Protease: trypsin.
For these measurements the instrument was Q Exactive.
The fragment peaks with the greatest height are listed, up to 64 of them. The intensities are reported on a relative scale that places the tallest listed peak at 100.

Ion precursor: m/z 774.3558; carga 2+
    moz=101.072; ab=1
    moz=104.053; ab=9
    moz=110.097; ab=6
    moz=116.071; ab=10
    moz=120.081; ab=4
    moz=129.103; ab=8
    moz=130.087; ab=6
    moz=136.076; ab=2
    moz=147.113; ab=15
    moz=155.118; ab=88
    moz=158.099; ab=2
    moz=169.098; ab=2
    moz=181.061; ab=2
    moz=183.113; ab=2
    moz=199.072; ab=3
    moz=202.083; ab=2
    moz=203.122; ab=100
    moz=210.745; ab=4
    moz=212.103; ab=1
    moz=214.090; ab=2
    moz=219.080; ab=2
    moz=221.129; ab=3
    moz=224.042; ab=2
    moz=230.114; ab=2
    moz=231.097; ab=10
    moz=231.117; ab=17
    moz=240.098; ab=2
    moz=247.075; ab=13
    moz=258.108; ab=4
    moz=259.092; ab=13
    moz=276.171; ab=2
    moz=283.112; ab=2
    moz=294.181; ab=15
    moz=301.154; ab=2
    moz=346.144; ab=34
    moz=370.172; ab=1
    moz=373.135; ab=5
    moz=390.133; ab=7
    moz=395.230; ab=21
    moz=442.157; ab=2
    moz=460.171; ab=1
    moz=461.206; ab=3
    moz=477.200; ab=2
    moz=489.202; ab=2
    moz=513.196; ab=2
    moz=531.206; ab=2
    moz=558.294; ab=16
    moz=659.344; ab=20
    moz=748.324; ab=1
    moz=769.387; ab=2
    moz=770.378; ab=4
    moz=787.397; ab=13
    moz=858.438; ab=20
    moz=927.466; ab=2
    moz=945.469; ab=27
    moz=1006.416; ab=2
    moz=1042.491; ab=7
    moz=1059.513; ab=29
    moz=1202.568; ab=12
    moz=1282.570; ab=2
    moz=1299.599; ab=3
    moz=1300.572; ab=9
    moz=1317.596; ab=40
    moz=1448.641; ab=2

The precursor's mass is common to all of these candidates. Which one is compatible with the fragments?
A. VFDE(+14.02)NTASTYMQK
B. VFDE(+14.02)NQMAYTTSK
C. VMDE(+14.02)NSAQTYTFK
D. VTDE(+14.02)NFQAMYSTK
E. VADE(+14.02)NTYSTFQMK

Answer: C

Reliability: 90%
Peak assignments: Imm-Q 101.07 | Imm-M 104.05 | Imm-F 120.08 | y(1)-H2O 129.10 | y(1)-NH3 130.09 | Imm-Y 136.08 | y(1) 147.11 | internal-NS 202.08 | a(2) 203.12 | internal-QT-H2O 212.10 | internal-MD-CO 219.08 | internal-QT 230.11 | internal-DE(+14.02)-CO 231.10 | b(2) 231.12 | internal-E(+14.02)N-H2O 240.10 | internal-MD 247.08 | internal-E(+14.02)N 258.11 | internal-DE(+14.02) 259.09 | y(2)-H2O 276.17 | y(2) 294.18 | b(3) 346.14 | internal-DE(+14.02)N 373.14 | internal-MDE(+14.02) 390.13 | y(3) 395.23 | internal-DE(+14.02)NS 460.17 | a(4) 461.21 | b(4) 489.20 | y(4) 558.29 | y(5) 659.34 | y(6)-H2O 769.39 | y(6)-NH3 770.38 | y(6) 787.40 | y(7) 858.44 | y(8)-H2O 927.47 | y(8) 945.47 | y(9)-NH3 1042.49 | y(9) 1059.51 | y(10) 1202.57 | y(11)-H2O 1299.60 | y(11)-NH3 1300.57 | y(11) 1317.60 | y(12) 1448.64